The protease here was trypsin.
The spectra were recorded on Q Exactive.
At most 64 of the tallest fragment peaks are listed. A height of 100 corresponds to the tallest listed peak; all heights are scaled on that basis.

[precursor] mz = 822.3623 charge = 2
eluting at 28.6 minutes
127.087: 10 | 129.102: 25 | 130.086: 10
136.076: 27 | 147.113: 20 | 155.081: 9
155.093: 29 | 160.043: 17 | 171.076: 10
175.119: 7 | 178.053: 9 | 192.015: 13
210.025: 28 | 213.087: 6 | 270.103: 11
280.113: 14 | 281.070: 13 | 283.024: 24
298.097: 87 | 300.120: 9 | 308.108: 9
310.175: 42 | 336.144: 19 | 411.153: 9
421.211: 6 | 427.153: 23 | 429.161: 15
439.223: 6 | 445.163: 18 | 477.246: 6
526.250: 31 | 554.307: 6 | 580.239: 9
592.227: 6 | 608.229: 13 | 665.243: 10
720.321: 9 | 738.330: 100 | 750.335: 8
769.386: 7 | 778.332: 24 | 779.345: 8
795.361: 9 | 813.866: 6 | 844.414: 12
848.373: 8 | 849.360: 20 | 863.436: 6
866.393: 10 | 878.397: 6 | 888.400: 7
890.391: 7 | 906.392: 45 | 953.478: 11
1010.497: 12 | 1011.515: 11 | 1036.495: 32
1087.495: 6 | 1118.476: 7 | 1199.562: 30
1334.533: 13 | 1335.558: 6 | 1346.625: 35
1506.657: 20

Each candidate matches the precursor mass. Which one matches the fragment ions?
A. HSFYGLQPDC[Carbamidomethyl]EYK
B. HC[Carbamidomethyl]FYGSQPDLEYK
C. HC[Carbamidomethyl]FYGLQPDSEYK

Answer: C
Counting the matched b and y ions gives 5 for A, 12 for B and 18 for C.

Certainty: secure, 99%
Fragment ions: 129.102 y1-H2O, 130.086 y1-NH3, 136.076 imm(Y), 147.113 y1, 213.087 int. PD, 270.103 a2, 280.113 int. C[Carbamidomethyl]F-CO, 298.097 b2, 300.120 int. PDS, 308.108 int. C[Carbamidomethyl]F, 310.175 y2, 421.211 y3-H2O, 427.153 b3-H2O, 429.161 int. PDSE, 439.223 y3, 445.163 b3, 526.250 y4, 592.227 int. PDSEY, 608.229 b4, 665.243 b5, 720.321 y6-H2O, 738.330 y6, 750.335 a6, 778.332 b6, 848.373 y7-H2O, 849.360 y7-NH3, 866.393 y7, 878.397 a7, 906.392 b7, 1036.495 y9, 1118.476 b9, 1199.562 y10, 1334.533 b11, 1346.625 y11, 1506.657 y12